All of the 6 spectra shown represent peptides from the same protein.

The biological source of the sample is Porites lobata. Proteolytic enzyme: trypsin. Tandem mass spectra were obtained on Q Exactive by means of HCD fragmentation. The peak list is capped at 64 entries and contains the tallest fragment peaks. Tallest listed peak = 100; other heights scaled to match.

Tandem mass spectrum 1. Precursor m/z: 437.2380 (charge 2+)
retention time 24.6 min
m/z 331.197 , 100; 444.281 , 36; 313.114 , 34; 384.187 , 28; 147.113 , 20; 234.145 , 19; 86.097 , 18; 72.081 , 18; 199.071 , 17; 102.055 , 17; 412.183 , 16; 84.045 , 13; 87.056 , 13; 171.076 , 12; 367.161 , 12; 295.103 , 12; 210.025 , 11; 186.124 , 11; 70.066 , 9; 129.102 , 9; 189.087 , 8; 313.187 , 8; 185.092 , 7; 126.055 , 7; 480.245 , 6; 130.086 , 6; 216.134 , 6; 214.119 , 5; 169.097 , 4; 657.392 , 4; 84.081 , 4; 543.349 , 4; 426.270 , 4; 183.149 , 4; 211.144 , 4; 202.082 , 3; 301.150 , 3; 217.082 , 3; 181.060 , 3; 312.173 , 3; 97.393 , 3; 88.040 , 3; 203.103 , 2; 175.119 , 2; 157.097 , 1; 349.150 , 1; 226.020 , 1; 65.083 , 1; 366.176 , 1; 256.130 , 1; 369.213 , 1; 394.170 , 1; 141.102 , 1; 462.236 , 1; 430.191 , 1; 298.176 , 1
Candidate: ESNVLPSK
How sure: 99%
Peak assignments: 70.066 -> immonium P | 72.081 -> immonium V | 84.045 -> immonium E-H2O | 84.081 -> immonium K-NH3 | 86.097 -> immonium L/I | 87.056 -> immonium N | 102.055 -> a1 | 129.102 -> y1-H2O | 130.086 -> y1-NH3 | 147.113 -> y1 | 157.097 -> int(PS-CO) | 183.149 -> int(LP-CO) | 185.092 -> int(PS) | 186.124 -> int(NV-CO) | 189.087 -> a2 | 199.071 -> b2-H2O | 202.082 -> int(SN) | 211.144 -> int(LP) | 214.119 -> int(NV) | 216.134 -> y2-H2O | 217.082 -> b2 | 234.145 -> y2 | 298.176 -> int(LPS) | 301.150 -> int(SNV) | 313.114 -> b3-H2O | 313.187 -> y3-H2O | 331.197 -> y3 | 412.183 -> b4-H2O | 426.270 -> y4-H2O | 430.191 -> b4 | 444.281 -> y4 | 543.349 -> y5 | 657.392 -> y6

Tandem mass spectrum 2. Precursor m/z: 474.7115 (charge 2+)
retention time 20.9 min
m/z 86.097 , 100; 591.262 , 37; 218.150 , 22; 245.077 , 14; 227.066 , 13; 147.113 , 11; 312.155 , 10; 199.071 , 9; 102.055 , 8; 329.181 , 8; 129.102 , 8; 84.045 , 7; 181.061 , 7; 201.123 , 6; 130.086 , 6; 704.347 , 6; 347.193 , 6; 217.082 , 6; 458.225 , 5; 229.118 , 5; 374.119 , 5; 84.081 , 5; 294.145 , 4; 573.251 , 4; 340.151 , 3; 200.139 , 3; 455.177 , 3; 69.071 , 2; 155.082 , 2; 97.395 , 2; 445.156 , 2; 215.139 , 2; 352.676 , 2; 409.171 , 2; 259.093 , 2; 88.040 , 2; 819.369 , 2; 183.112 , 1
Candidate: EDIDEEAK
How sure: 99%
Peak assignments: 84.045 -> immonium E-H2O | 84.081 -> immonium K-NH3 | 86.097 -> immonium L/I | 88.040 -> immonium D | 102.055 -> a1 | 129.102 -> y1-H2O | 130.086 -> y1-NH3 | 147.113 -> y1 | 200.139 -> y2-H2O | 201.123 -> y2-NH3 | 217.082 -> a2 | 218.150 -> y2 | 227.066 -> b2-H2O | 229.118 -> int(DI) | 245.077 -> b2 | 259.093 -> int(EE) | 329.181 -> y3-H2O | 340.151 -> b3-H2O | 347.193 -> y3 | 352.676 -> y6++ | 374.119 -> int(DEE) | 445.156 -> int(DEEA) | 455.177 -> b4-H2O | 458.225 -> y4-H2O | 573.251 -> y5-H2O | 591.262 -> y5 | 704.347 -> y6 | 819.369 -> y7

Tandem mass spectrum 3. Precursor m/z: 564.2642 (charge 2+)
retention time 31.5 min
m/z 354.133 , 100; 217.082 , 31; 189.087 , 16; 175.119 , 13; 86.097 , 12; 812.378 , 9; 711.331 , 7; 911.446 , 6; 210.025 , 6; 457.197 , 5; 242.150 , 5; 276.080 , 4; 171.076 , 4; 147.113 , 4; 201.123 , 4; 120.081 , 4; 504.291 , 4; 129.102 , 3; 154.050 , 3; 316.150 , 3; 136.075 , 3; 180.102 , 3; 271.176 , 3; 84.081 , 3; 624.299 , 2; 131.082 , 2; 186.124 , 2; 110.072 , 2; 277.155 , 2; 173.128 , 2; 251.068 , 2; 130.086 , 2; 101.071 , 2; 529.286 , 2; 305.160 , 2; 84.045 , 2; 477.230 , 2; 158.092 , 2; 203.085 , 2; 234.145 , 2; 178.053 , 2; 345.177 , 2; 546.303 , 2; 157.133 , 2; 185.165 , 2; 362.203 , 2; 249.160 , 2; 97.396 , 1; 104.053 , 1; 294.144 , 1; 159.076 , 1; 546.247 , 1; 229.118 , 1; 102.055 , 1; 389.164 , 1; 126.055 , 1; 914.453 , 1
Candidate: SEVTSFDQSK
How sure: 99%
Peak assignments: 84.045 -> immonium E-H2O | 84.081 -> immonium K-NH3 | 101.071 -> immonium Q | 102.055 -> immonium E | 120.081 -> immonium F | 129.102 -> y1-H2O | 130.086 -> y1-NH3 | 147.113 -> y1 | 189.087 -> a2 | 217.082 -> b2 | 234.145 -> y2 | 316.150 -> b3 | 345.177 -> y3-NH3 | 362.203 -> y3 | 477.230 -> y4 | 624.299 -> y5 | 711.331 -> y6 | 812.378 -> y7 | 911.446 -> y8

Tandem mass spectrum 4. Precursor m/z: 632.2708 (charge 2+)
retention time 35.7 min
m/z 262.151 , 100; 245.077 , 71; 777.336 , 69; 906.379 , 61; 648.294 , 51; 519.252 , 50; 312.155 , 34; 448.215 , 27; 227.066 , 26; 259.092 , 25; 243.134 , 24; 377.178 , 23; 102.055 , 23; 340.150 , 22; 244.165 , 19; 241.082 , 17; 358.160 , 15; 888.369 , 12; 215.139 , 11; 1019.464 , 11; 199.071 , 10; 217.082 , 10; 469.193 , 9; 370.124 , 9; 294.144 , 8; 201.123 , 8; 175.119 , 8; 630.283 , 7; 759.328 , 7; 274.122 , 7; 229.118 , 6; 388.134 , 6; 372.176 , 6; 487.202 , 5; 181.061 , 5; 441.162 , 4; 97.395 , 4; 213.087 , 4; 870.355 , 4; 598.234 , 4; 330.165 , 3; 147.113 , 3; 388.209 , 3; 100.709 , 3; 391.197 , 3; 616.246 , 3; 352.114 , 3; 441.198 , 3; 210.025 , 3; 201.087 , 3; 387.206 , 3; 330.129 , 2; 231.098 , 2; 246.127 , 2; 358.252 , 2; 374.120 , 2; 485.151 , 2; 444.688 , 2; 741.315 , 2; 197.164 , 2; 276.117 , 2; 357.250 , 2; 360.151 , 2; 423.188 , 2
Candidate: EDIEEEAADSR
How sure: 99%
Peak assignments: 102.055 -> a1 | 175.119 -> y1 | 201.087 -> int(EA) | 201.123 -> int(DI-CO) | 215.139 -> int(IE-CO) | 217.082 -> a2 | 227.066 -> b2-H2O | 229.118 -> int(DI) | 231.098 -> int(EE-CO) | 241.082 -> int(EE-H2O) | 243.134 -> int(IE) | 245.077 -> b2 | 259.092 -> int(EE) | 262.151 -> y2 | 330.129 -> int(EEA) | 330.165 -> a3 | 340.150 -> b3-H2O | 358.160 -> b3 | 360.151 -> y3-NH3 | 370.124 -> int(EEE-H2O) | 372.176 -> int(IEE) | 377.178 -> y3 | 388.134 -> int(EEE) | 444.688 -> y8-H2O++ | 448.215 -> y4 | 469.193 -> b4-H2O | 487.202 -> b4 | 519.252 -> y5 | 598.234 -> b5-H2O | 616.246 -> b5 | 630.283 -> y6-H2O | 648.294 -> y6 | 759.328 -> y7-H2O | 777.336 -> y7 | 888.369 -> y8-H2O | 906.379 -> y8 | 1019.464 -> y9

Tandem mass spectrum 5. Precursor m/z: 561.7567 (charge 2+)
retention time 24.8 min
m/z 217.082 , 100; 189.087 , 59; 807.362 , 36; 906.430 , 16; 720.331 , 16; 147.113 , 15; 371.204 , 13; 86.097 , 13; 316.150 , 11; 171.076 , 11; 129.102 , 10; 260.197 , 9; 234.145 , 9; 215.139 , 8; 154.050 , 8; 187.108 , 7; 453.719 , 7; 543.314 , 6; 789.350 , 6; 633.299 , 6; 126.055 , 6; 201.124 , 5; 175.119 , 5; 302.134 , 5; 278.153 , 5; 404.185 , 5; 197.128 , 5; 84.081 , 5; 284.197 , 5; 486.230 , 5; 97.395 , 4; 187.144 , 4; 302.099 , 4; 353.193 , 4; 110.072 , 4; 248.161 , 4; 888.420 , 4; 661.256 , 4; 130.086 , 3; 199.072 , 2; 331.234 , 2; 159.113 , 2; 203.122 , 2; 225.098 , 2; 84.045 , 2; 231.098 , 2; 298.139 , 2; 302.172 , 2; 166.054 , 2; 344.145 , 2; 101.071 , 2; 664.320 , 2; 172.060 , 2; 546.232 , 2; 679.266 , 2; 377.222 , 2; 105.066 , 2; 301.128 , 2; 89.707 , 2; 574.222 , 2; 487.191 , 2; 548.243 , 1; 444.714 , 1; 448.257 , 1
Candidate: SEVSSFDHSK
How sure: 99%
Peak assignments: 84.045 -> immonium E-H2O | 84.081 -> immonium K-NH3 | 110.072 -> immonium H | 129.102 -> y1-H2O | 130.086 -> y1-NH3 | 147.113 -> y1 | 159.113 -> int(VS-CO) | 187.108 -> int(VS) | 189.087 -> a2 | 199.072 -> b2-H2O | 217.082 -> b2 | 225.098 -> int(HS) | 234.145 -> y2 | 298.139 -> b3-H2O | 316.150 -> b3 | 353.193 -> y3-H2O | 371.204 -> y3 | 404.185 -> y7++ | 444.714 -> y8-H2O++ | 453.719 -> y8++ | 486.230 -> y4 | 487.191 -> int(SFDH) | 633.299 -> y5 | 720.331 -> y6 | 789.350 -> y7-H2O | 807.362 -> y7 | 888.420 -> y8-H2O | 906.430 -> y8

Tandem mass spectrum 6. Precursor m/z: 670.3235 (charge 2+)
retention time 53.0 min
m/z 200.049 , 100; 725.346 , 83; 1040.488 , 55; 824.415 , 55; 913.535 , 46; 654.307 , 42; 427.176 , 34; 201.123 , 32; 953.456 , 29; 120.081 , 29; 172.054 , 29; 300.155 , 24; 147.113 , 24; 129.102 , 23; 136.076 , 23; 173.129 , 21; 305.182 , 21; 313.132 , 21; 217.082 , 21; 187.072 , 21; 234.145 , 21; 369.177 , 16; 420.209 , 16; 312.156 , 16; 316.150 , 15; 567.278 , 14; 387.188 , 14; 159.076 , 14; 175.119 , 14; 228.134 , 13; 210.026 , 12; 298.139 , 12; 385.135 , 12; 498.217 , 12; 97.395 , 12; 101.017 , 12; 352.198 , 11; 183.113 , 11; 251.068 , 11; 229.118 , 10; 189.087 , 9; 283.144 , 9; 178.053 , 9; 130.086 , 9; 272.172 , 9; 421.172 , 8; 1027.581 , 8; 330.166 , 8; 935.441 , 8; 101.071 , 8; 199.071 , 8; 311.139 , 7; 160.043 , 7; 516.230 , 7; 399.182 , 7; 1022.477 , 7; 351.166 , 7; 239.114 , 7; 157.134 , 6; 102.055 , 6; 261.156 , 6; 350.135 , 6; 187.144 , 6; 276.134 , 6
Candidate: ADLSEVASFDASK
How sure: 99%
Peak assignments: 102.055 -> immonium E | 120.081 -> immonium F | 129.102 -> y1-H2O | 130.086 -> y1-NH3 | 147.113 -> y1 | 159.076 -> a2 | 173.129 -> int(LS-CO) | 183.113 -> int(LS-H2O) | 187.072 -> b2 | 189.087 -> int(SE-CO) | 199.071 -> int(SE-H2O) | 201.123 -> int(LS) | 217.082 -> int(SE) | 229.118 -> int(DL) | 234.145 -> y2 | 298.139 -> int(DLS-H2O) | 300.155 -> b3 | 305.182 -> y3 | 312.156 -> int(LSE-H2O) | 316.150 -> int(DLS) | 330.166 -> int(LSE) | 350.135 -> int(SFD) | 369.177 -> b4-H2O | 387.188 -> b4 | 420.209 -> y4 | 421.172 -> int(ASFD) | 498.217 -> b5-H2O | 516.230 -> b5 | 567.278 -> y5 | 654.307 -> y6 | 725.346 -> y7 | 824.415 -> y8 | 935.441 -> y9-H2O | 953.456 -> y9 | 1022.477 -> y10-H2O | 1040.488 -> y10

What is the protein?
Thypedin (PLOB_00027377, A0ABN8NT82).

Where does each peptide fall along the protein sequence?
ADLSEVASFDASK (5-17), ESNVLPSK (142-149), SEVTSFDQSK (203-212), EDIDEEAK (228-235), EDIEEEAADSR (304-314), SEVSSFDHSK (355-364).

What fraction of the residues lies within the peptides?
12% of the sequence (60 out of 503 residues).